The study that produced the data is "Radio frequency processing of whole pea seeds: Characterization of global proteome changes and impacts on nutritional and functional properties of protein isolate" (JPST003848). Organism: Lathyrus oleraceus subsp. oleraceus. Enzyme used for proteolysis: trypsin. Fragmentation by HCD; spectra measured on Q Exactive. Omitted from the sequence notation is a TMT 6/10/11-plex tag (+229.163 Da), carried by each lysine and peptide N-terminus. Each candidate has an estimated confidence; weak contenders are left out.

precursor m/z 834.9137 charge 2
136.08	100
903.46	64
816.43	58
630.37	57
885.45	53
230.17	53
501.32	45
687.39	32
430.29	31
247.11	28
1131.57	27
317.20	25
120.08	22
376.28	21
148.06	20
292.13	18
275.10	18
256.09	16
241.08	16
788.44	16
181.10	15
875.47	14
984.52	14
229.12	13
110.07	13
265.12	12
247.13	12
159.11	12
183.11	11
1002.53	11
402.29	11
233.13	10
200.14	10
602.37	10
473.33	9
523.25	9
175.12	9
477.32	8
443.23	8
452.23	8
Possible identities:
- SLAEGESVEYQVE (prob. 0.99)
Modifications: only the fixed ones
Molecular formula: C69[13C]4H114N15[15N]O28
Calculated mass: 1667.8093 Da
Precursor error: +2.1 ppm
Matched intensity: 74%
Source protein: Uncharacterized protein (KIW84_073946, A0A9D4VQJ5)
Location: 44-56
Taxon: Pisum sativum
Cleavage: one end was not made by the enzyme
Order not shown by the fragments: Y10-Q11
Annotation: y1+ at 148.06; y2+ at 247.13; b1+ at 317.20; b2+ at 430.29; b3+ at 501.32; b4+ at 630.37; b5+ at 687.39; b6+ at 816.43; b7+ at 903.46; b8+ at 1002.53; b9+ at 1131.57; y2-H2O+ at 229.12; b7-H2O+ at 885.45; b8-H2O+ at 984.52; a2+ at 402.29; a3+ at 473.33; a4+ at 602.37; a6+ at 788.44; a7+ at 875.47; internal YQ at 292.13; imm Y at 136.08; tag ion at 230.17